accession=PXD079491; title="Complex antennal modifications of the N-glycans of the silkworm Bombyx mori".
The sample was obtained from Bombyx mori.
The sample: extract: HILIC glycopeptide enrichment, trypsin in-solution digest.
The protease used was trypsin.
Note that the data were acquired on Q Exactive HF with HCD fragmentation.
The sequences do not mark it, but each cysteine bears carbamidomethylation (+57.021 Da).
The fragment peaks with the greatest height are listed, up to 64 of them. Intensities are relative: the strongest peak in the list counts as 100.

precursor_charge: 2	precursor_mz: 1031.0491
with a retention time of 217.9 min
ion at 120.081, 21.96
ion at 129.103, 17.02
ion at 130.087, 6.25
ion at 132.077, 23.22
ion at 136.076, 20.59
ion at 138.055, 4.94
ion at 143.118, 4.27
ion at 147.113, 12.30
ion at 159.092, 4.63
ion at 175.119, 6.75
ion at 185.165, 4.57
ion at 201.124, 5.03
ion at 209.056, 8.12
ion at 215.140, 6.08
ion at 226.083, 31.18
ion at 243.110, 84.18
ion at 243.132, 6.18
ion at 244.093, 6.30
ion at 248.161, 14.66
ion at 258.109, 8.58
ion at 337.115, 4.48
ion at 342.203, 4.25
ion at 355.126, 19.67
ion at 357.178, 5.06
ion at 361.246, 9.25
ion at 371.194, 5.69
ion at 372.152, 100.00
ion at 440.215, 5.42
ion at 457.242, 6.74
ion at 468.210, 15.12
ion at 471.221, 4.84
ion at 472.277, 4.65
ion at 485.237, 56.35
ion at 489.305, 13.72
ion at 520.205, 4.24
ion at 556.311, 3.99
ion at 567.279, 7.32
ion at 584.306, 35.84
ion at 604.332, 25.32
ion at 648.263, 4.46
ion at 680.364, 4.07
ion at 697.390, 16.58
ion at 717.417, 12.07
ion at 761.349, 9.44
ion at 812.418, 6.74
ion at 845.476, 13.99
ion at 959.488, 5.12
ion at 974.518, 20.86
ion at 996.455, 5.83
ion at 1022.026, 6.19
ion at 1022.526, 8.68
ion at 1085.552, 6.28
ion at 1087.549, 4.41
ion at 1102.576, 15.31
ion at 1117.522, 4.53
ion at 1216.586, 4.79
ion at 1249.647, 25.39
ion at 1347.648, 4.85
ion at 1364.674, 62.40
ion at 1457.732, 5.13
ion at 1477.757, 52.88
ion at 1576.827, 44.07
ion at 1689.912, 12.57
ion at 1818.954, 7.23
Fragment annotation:
y1: 147.113
y2: 248.161
y3: 361.246
y4: 489.305
y5: 604.332
y6: 717.417
y7: 845.476
y8: 974.518
y9: 1102.576
y10: 1249.647
y11: 1364.674
y12: 1477.757
y13: 1576.827
y14: 1689.912
y15: 1818.954
b2: 243.110
b3: 372.152
b4: 485.237
b5: 584.306
b6: 697.390
b7: 812.418
b8: 959.488
b9: 1087.549
b10: 1216.586
b12: 1457.732
y1-H2O: 129.103
y1-NH3: 130.087
y4-NH3: 472.277
y9-NH3: 1085.552
y11-NH3: 1347.648
b2-NH3: 226.083
b3-NH3: 355.126
b4-NH3: 468.210
b5-NH3: 567.279
b6-NH3: 680.364
a4: 457.242
a5: 556.311
precursor-H2O^2+: 1022.026
precursor-NH3^2+: 1022.526
int. LT: 215.140
int. DQ: 244.093
int. QE: 258.109
int. EIV: 342.203
int. QID: 357.178
int. QEI: 371.194
int. DFQE: 520.205
imm(F): 120.081
ID: NQEIVIDFQEQIDQLTK 99%
Chemical formula: C90H145N23O32
Monoisotopic mass: 2060.0426 Da
Error: +19.9 ppm
Matched intensity: 87%
Species: Bombyx mori
Precursor neutral mass: 2060.084 Da
Order not fixed by the main ion series: N1-Q2